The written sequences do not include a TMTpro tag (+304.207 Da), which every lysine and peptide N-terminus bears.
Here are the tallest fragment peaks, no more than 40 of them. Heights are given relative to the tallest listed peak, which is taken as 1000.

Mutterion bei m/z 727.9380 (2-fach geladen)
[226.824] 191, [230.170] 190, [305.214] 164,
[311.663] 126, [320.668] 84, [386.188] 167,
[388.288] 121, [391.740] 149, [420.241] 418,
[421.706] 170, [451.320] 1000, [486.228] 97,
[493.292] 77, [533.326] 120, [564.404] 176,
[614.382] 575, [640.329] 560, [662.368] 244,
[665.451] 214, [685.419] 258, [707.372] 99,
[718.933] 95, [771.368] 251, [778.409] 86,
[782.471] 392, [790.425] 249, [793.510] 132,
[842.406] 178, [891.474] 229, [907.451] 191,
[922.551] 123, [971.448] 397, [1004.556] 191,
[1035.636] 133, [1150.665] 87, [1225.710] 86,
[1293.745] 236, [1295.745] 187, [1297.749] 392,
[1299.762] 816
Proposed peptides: {"DIQ(deam)QTIK": "99%"}
PTMs: deamidation on Q3 | Elemental formula: C52[13C]14H113N11[15N]4O20 | Error: -1.6 ppm | Matched intensity: 36% | Measured neutral mass: 1453.861 Da | Stretches of unproven order: none
Peak labels: {"y1+": 451.32, "b1+": 420.24, "b4+": 790.43, "b3+": 662.37, "b5+": 891.47, "y3+": 665.45, "b6+": 1004.56, "y2+": 564.40, "whole tag": 305.21, "y6+": 1035.64, "y4+": 793.51, "y5+": 922.55, "b2+": 533.33, "p-H2O++": 718.93}

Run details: Protease: trypsin. Note that the instrument was Orbitrap Fusion Lumos.